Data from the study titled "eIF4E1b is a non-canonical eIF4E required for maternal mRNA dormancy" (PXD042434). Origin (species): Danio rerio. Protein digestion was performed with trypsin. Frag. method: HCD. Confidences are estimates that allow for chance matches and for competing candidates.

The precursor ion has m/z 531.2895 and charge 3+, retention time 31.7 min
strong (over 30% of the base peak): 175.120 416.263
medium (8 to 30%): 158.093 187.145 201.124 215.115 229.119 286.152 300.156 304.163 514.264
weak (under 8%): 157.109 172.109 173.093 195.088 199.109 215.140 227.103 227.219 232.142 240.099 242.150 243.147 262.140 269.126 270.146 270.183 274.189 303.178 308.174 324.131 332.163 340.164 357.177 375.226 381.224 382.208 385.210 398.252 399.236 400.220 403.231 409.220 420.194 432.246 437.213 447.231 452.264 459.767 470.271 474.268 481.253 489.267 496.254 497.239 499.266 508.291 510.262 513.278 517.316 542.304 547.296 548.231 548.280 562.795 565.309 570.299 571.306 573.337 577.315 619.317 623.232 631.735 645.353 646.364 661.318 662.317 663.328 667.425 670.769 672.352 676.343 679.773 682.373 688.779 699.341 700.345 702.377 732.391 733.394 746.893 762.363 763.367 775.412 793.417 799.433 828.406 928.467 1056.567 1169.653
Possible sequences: {"VEGHIKEPEVAVER": 0.99}
Mods: none
Calculated monoisotopic mass: 1590.8366 Da
Precursor mass error: +6.3 ppm
Share of listed intensity explained: 37%
Cleavages seen: 12 of 13
Source protein: AHNAK nucleoprotein (ahnak, F1QZ50)
Residues: 739-752
Species: Danio rerio
Observed mass: 1590.847 Da
Order not fixed by the main ion series: G3-H4
Labelled peaks:
175.120 → y1
286.152 → y2-H2O
229.119 → b2
201.124 → a2
158.093 → y1-NH3
300.156 → internal EVA
304.163 → y2
474.268 → y4
573.337 → y5
799.433 → y7
403.231 → y3
702.377 → y6
1056.567 → y9
157.109 → y1-H2O
400.220 → y7 2+
324.131 → internal EGH
793.417 → b7
510.262 → b9 2+
928.467 → y8
646.364 → b6-H2O
775.412 → b7-H2O
1169.653 → y10
645.353 → y11-NH3 2+
508.291 → internal HIKE
437.213 → internal EGHI
270.183 → internal VAV
682.373 → y12 2+
746.893 → y13 2+
308.174 → internal GHI
Probable co-eluting peptide: SRPASAEQTIEDER, charge 3, m/z 530.26; its peaks: b5 499.266, y4 548.231, b6 570.299, y5 661.318, b7 699.341, y6 762.363